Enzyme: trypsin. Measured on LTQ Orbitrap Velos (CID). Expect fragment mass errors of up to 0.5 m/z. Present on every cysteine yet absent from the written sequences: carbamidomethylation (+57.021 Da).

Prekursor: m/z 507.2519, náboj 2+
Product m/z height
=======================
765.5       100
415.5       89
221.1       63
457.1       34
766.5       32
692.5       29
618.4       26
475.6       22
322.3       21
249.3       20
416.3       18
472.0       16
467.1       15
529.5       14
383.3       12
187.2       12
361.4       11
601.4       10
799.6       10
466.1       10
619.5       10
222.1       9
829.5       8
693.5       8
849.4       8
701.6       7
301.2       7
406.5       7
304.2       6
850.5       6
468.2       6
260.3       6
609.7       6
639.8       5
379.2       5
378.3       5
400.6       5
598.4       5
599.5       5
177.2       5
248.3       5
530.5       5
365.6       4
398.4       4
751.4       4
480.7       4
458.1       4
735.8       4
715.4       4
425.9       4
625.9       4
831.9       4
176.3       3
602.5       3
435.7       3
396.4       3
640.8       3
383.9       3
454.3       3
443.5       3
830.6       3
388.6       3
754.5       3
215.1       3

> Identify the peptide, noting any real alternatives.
{"TFM(ox)QETLK": "high, 98%"}

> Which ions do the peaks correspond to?
a2	221.1
b2	249.3
y2	260.3
y3	361.4
b3-H2O	378.3
y6^2+	383.3
b3	396.4
y7^2+	457.1
y5-NH3	601.4
y5-NH3 M+1	602.5
y5	618.4
y5 M+1	619.5
b6	754.5
y6	765.5
y6 M+1	766.5

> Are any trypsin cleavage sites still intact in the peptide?
No.

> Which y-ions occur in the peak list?
y2, y3, y5, y6 and y7.

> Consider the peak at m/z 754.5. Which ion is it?
m/z 754.5 is identified as b6, representing the first 6 residues (TFMQET), charge 1+.

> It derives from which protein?
Hyaluronidase (SPAM1, A0A8D0XRK2), residues 198 to 205.